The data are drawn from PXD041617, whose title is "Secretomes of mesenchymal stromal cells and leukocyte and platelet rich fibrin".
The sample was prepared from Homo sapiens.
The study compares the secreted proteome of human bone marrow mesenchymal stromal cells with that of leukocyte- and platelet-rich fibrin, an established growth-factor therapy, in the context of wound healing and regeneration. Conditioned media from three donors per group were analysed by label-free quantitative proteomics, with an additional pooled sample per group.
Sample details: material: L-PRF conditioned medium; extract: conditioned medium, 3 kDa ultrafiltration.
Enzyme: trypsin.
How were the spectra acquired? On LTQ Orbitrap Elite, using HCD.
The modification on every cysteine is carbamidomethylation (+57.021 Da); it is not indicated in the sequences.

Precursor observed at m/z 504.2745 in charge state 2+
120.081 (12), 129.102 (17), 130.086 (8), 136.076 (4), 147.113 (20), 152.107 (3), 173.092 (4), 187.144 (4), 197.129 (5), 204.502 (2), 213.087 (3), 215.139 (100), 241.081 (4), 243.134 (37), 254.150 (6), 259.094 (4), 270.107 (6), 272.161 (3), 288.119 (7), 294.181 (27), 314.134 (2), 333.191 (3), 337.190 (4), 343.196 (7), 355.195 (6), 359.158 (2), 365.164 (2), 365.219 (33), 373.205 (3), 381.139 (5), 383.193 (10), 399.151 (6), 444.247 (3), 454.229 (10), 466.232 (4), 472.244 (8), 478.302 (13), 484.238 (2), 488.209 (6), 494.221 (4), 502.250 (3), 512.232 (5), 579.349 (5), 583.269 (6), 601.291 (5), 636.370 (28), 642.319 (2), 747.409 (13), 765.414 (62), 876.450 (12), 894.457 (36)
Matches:
1. LEEGTIAFK - 99%
Modifications: none
Calculated monoisotopic mass: 1006.5335 Da
Error: +0.9 ppm
Share of listed intensity explained: 79%
Backbone bonds with an ion: 8 of 8
From protein: Platelet glycoprotein 4 (CD36, P16671)
Protein's organism: Homo sapiens
Peptide ends: one end was not made by the enzyme
Peak identities: y1 (147.11); y2 (294.18); y3 (365.22); y4 (478.30); y5 (579.35); y6 (636.37); y7 (765.41); y8 (894.46); b2 (243.13); y1-H2O (129.10); y1-NH3 (130.09); y7-H2O (747.41); y8-H2O (876.45); b5-H2O (512.23); a2 (215.14); internal EE-H2O (241.08); internal GTI-H2O (254.15); internal EE (259.09); internal EGT-H2O (270.11); internal GTI (272.16); internal EGT (288.12); internal GTIA (343.20); imm. F (120.08)